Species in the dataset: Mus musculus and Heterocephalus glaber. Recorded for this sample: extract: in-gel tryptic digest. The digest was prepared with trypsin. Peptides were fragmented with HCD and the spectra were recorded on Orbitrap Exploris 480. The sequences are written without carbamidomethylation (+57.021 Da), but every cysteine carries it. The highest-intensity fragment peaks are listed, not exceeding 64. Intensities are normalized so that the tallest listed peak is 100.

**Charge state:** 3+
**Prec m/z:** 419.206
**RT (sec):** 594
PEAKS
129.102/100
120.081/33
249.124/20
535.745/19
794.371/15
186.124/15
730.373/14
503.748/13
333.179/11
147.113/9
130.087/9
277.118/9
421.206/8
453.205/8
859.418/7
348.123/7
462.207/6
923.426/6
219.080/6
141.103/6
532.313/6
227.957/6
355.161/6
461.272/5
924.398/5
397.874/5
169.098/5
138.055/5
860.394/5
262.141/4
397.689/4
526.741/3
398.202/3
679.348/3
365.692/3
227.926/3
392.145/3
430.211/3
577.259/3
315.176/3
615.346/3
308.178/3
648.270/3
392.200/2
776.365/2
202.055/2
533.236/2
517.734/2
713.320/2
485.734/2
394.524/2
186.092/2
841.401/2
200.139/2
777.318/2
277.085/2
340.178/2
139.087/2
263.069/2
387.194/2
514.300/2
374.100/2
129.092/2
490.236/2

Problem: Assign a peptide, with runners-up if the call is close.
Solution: GKFEDM[Oxidation]AKADK - 99%

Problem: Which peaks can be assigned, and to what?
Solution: 147.11 is y1 +K, 262.14 is y2 +D, 333.18 is y3 +A, 461.27 is y4 +K, 532.31 is y5 +A, 679.35 is y6 +M[Oxidation], 340.18 is y6(2+), 794.37 is y7 +D, 397.69 is y7(2+), 462.21 is y8(2+) +E, 535.75 is y9(2+) +F, 186.12 is b2 +GK, 577.26 is b5 +FED, 923.43 is b8 +M[Oxidation]AK, 129.10 is y1-18, 130.09 is y1-17, 514.30 is y5-18, 615.35 is y6-64, 308.18 is y6-64(2+), 730.37 is y7-64, 776.37 is y7-18, 365.69 is y7-64(2+), 859.42 is y8-64, 430.21 is y8-64(2+), 503.75 is y9-64(2+), 526.74 is y9-18(2+), 169.10 is b2-17, 315.18 is b3-18, 777.32 is b7-18, 453.21 is b8-18(2+), 397.87 is precursor-64(3+), 392.15 is internal-FED, 120.08 is immonium F

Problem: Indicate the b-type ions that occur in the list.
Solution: b2, b5 and b8.

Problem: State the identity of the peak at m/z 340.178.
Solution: At m/z 340.178: y6(2+), corresponding to the last 6 residues (MAKADK), charge 2+.